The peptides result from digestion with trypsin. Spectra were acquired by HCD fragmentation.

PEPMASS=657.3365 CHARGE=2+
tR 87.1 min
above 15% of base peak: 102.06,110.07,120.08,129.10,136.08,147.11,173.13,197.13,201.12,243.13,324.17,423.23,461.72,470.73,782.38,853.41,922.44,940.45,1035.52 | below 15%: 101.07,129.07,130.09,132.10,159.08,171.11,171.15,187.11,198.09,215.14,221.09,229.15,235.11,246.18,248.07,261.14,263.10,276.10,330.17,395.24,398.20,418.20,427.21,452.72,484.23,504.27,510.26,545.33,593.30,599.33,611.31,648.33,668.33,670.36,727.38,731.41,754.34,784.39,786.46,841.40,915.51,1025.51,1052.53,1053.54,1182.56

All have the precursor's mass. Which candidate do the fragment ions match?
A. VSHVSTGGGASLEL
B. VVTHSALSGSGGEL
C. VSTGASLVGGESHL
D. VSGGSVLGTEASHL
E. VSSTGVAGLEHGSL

A, i.e. VSHVSTGGGASLEL.

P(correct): 99%
Peak annotations: internal-GA-28 = 101.07; Imm-E = 102.06; Imm-H = 110.07; internal-GA = 129.07; y1 = 132.10; internal-TG = 159.08; internal-SL-28 = 173.13; b2 = 187.11; internal-SL = 201.12; y2-18 = 243.13; y2 = 261.14; b3 = 324.17; internal-SLE = 330.17; a4 = 395.24; b10-18(2+) = 418.20; b4 = 423.23; b10(2+) = 427.21; b11-18(2+) = 461.72; b11(2+) = 470.73; b5 = 510.26; b6-18 = 593.30; b6 = 611.31; prec-18(2+) = 648.33; b7 = 668.33; b9 = 782.38; b10 = 853.41; b11-18 = 922.44; b11 = 940.45; b12-18 = 1035.52; b12 = 1053.54; b13 = 1182.56